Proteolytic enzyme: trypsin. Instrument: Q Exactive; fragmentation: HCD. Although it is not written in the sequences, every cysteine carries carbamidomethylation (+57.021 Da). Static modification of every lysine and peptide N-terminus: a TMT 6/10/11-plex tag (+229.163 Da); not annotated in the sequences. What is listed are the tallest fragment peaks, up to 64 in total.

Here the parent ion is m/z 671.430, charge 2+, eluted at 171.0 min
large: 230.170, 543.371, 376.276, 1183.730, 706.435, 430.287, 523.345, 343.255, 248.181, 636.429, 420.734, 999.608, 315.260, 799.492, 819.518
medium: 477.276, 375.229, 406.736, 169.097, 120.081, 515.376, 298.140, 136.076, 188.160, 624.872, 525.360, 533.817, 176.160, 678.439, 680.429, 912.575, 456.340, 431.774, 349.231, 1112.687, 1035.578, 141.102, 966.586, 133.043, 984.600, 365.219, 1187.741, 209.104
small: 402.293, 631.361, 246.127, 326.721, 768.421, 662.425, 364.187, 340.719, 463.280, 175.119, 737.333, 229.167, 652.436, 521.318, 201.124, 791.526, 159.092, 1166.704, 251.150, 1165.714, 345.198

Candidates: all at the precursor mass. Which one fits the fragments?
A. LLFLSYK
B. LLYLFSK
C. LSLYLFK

Pick C, LSLYLFK.

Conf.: very high
Fragment assignments: imm(F) at 120.081 | imm(Y) at 136.076 | internal SL at 201.124 | cleaved tag at 230.170 | a1 at 315.260 | b1 at 343.255 | internal SLY at 364.187 | y1 at 376.276 | a2 at 402.293 | b2 at 430.287 | a3 at 515.376 | y2 at 523.345 | b3-H2O at 525.360 | b3 at 543.371 | y3 at 636.429 | precursor-H2O++ at 662.425 | a4 at 678.439 | b4 at 706.435 | a5 at 791.526 | y4 at 799.492 | b5 at 819.518 | y5 at 912.575 | b6 at 966.586 | y6 at 999.608